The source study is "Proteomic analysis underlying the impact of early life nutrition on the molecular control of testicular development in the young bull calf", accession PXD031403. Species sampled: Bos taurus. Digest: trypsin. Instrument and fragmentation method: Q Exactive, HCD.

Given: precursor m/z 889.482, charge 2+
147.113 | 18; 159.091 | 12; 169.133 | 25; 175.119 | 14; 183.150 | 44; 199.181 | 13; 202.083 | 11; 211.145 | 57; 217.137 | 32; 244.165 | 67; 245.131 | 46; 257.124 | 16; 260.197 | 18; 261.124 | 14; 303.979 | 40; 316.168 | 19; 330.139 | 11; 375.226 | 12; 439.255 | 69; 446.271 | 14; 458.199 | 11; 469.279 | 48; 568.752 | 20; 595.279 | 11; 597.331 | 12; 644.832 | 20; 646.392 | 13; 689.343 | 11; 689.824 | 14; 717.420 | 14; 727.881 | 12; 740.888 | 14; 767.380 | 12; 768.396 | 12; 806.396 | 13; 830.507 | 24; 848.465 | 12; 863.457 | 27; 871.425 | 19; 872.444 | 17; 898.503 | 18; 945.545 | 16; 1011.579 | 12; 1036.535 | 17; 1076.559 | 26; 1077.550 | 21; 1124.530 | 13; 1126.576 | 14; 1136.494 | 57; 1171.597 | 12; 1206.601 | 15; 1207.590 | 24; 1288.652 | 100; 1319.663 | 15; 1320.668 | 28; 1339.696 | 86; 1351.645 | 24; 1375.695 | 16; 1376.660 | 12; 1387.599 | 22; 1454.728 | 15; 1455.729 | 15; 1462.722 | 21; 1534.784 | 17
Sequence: PLIDPAC[+57.0215]ITSIQPGAPK
Posterior probability: 0.99
Modified residues: carbamidomethylation on C7 | Formula: C79H132N20O24S | Matched intensity: 34% | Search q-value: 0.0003 | From protein: non-specific serine/threonine protein kinase (PAK4, A0AAF6DLY7) | Location: 84-100 | Order taken from the database: P1-L2, P5-A6, T9-I11, P13-A15
Assignments: 147.11 y1, 183.15 a2, 211.15 b2, 244.17 y2, 439.26 b4, 469.28 y5, 597.33 y6, 727.88 y14^2, 767.38 b7, 898.50 y9, 1011.58 y10, 1171.60 y11, 1339.70 y13, 1454.73 y14, 1455.73 y14 iso1, 1534.78 b15